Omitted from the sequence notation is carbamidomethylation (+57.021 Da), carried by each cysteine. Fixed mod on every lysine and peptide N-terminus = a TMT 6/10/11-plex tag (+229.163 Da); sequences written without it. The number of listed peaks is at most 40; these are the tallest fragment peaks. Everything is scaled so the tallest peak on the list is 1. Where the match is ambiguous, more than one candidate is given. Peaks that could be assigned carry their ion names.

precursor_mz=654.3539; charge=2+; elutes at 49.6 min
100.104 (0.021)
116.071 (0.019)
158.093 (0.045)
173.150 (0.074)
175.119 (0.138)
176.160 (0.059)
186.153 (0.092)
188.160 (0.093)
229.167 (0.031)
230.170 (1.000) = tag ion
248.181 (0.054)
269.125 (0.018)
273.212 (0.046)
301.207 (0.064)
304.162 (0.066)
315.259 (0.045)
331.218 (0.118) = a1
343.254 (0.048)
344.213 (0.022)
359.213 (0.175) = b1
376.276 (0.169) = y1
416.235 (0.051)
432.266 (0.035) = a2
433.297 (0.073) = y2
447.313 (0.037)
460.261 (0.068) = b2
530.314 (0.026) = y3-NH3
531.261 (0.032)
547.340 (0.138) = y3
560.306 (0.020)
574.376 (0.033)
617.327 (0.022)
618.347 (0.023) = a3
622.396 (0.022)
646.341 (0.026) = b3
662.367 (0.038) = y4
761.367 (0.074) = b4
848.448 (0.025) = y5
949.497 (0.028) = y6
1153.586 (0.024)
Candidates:
1. ETWDNGK	confident
Modified residues: only the fixed ones
Elemental formula: C52[13C]8H92N12[15N]2O18
Mass error: +0.7 ppm
Bond coverage: 6 of 6
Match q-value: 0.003
Neutral mass: 1306.693 Da

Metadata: The digestion used trypsin. The instrument was Q Exactive HF, and the fragmentation method was HCD.